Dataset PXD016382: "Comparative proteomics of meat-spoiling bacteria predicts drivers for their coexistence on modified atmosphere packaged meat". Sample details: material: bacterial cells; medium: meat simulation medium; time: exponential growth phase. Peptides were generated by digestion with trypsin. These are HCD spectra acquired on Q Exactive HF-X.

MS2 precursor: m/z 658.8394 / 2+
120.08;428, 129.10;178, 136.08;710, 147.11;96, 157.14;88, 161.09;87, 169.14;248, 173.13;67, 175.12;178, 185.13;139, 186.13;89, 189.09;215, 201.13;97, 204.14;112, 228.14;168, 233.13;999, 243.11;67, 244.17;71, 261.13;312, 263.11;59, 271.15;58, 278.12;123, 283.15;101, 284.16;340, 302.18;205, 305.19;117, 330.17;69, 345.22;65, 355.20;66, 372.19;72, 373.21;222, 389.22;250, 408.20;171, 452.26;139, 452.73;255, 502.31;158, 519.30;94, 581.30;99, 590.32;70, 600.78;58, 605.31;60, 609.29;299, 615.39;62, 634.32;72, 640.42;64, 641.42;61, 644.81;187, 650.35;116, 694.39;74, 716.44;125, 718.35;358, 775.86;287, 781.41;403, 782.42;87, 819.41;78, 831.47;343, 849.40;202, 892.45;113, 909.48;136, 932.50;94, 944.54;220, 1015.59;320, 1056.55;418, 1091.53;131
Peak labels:
y_1 +K 147.11
y_2 +G 204.14
y_3 +T 305.19
y_4 +F 452.26
y_5 +E 581.30
y_6 +L 694.39
y_8 +QS 909.48
y_9 +F 1056.55
b_2 +M(+15.99)I 261.13
b_3 +F 408.20
y_1-18 129.10
y_2-18 186.13
y_8-17 892.45
a_2 233.13
int SLE 330.17
Imm-F 120.08
ID: M(+15.99)IFQSLEFTGK (confidence 99%)
Modified residues: oxidation on M1
Theoretical neutral mass: 1315.6482 Da
Share of listed intensity explained: 31%
Backbone bonds with an ion: 8 of 10
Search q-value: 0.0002
Protein's organism: Carnobacterium maltaromaticum
Stretches of unproven order: M1-I2, Q4-S5
Probably mixed in: TSLAIDTILNQK (2+, m/z 658.88): b_2 189.09, b_3 302.18, b_4 373.21, y_3 389.22, y_5 615.39, y_6 716.44, y_7 831.47, y_9 1015.59